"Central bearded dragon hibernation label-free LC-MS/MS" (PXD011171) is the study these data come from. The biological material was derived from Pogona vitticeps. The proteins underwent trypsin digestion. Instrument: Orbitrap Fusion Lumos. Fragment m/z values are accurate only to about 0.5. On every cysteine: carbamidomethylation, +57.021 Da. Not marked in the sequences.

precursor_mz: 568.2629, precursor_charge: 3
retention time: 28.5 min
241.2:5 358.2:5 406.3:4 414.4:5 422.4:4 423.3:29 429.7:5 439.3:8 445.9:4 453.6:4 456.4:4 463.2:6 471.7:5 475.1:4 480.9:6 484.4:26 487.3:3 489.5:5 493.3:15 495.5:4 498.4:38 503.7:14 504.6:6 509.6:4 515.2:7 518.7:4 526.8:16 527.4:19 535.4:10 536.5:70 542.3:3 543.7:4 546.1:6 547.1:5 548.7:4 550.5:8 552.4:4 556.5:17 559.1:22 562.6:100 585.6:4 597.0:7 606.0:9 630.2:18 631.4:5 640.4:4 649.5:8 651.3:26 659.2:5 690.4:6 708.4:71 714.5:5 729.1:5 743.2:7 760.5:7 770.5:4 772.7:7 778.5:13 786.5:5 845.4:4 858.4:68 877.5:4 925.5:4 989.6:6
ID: AASREDLDHGSASSSGR, 99%
Modified residues: none; Elemental formula: C65H107N25O29; Monoisotopic mass: 1701.7667 Da; Precursor mass error: +0.1 ppm
Marked peaks:
562.6 precursor-H2O+++
708.4 y8+
858.4 b8+
498.4 b9++
423.3 y9++
651.3 y7+
630.2 b6+
526.8 b10++
493.3 y5+
606.0 b12++
649.5 b13++
515.2 b5+
480.9 y10++
631.4 b6+ 13C
429.7 b8++
845.4 y9+
406.3 y4+